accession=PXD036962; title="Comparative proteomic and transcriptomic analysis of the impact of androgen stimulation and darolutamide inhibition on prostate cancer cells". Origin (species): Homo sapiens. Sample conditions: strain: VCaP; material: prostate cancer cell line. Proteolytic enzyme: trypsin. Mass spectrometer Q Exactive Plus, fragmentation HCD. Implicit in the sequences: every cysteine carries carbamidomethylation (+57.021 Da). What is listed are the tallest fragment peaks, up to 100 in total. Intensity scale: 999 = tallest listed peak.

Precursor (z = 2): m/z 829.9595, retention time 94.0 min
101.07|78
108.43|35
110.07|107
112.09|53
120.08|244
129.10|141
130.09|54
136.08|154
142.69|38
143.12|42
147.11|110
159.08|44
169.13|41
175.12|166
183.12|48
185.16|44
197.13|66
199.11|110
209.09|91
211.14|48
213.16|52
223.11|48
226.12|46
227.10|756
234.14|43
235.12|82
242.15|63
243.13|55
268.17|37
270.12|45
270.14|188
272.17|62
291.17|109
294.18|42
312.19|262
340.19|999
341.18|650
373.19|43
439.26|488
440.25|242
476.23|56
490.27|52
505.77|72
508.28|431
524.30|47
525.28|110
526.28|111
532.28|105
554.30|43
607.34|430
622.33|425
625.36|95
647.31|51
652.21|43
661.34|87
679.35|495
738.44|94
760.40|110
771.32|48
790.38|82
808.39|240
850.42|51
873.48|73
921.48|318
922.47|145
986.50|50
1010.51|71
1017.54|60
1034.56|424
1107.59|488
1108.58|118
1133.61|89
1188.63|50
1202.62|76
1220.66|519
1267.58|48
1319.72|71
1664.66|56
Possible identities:
1) (+27.99)-TPLVSVLLEGPPHSGK [0.90]
Modified residues: formylation on the N-terminus | Molecular formula: C75H123N19O23 | Explained intensity: 64% | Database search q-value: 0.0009 | Source protein: Vesicle-fusing ATPase (NSF, P46459) | Residues: 534-549 | Taxon: Homo sapiens | Observed mass: 1657.904 Da | Stretches of unproven order: T1-P2, P12-H13, S14-G15
Labelled peaks: 147.11 y(1)+, 291.17 y(3)+, 525.28 y(5)+, 622.33 y(6)+, 679.35 y(7)+, 808.39 y(8)+, 921.48 y(9)+, 1034.56 y(10)+, 1133.61 y(11)+, 1220.66 y(12)+, 1319.72 y(13)+, 227.10 b(2)+, 340.19 b(3)+, 439.26 b(4)+, 526.28 b(5)+, 625.36 b(6)+, 738.44 b(7)+, 129.10 y(1)-H2O+, 130.09 y(1)-NH3+, 661.34 y(7)-H2O+, 790.38 y(8)-H2O+, 1017.54 y(10)-NH3+, 209.09 b(2)-H2O+, 508.28 b(5)-H2O+, 607.34 b(6)-H2O+, 199.11 a(2)+, 312.19 a(3)+, 185.16 LV-CO internal, 211.14 PL internal, 213.16 LV internal, 235.12 PH internal, 243.13 LE internal, 476.23 PPHSG internal, 110.07 Imm-H